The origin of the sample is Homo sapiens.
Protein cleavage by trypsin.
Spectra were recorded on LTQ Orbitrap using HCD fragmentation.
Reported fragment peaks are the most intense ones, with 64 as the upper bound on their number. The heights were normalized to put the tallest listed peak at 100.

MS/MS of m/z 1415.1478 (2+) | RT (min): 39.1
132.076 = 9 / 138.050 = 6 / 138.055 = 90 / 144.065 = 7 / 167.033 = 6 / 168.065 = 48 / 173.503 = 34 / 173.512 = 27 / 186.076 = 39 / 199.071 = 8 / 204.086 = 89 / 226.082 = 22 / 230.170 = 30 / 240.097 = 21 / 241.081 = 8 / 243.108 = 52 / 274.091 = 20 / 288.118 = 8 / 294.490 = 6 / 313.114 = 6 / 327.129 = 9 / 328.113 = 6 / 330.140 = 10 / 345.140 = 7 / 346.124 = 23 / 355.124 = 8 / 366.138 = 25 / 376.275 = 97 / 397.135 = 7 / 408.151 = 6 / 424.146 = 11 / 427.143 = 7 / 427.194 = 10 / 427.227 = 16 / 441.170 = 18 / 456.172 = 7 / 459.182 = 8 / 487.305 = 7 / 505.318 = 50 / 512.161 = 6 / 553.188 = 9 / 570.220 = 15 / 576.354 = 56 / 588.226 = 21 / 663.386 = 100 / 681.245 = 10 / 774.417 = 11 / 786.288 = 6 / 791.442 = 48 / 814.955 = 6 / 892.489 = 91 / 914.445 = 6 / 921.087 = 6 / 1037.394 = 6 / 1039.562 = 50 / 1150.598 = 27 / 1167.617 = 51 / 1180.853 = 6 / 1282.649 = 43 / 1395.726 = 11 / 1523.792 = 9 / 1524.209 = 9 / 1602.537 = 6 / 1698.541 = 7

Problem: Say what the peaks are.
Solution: 376.275 (y1); 505.318 (y2); 576.354 (y3); 663.386 (y4); 791.442 (y5); 892.489 (y6); 1039.562 (y7); 1167.617 (y8); 1282.649 (y9); 1395.726 (y10); 1523.792 (y11); 243.108 (b2); 330.140 (b3); 459.182 (b4); 588.226 (b5); 487.305 (y2-H2O); 774.417 (y5-NH3); 1150.598 (y8-NH3); 226.082 (b2-NH3); 313.114 (b3-NH3); 441.170 (b4-H2O); 570.220 (b5-H2O); 786.288 (b7-NH3); 288.118 (int SEA); 327.129 (int QSE-H2O); 328.113 (int SEE-H2O); 345.140 (int QSE); 346.124 (int SEE); 230.170 (intact tag)

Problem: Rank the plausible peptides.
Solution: NQSEEQSEASSEQLDQFTQSAEK(tmt)
Conf.: 99%

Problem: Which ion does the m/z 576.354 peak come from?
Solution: At m/z 576.354 the ion is y3, which denotes the last 3 residues (AEK), charge 1+.

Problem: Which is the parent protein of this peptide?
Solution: Soluble lamin-associated protein of 75 kDa (FAM169A, Q9Y6X4), residues 609 to 631.

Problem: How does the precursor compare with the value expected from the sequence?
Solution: The m/z should be 1415.1466 in theory, so the error is +0.8 ppm.

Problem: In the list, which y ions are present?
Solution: y1, y2, y3, y4, y5, y6, y7, y8, y9, y10 and y11.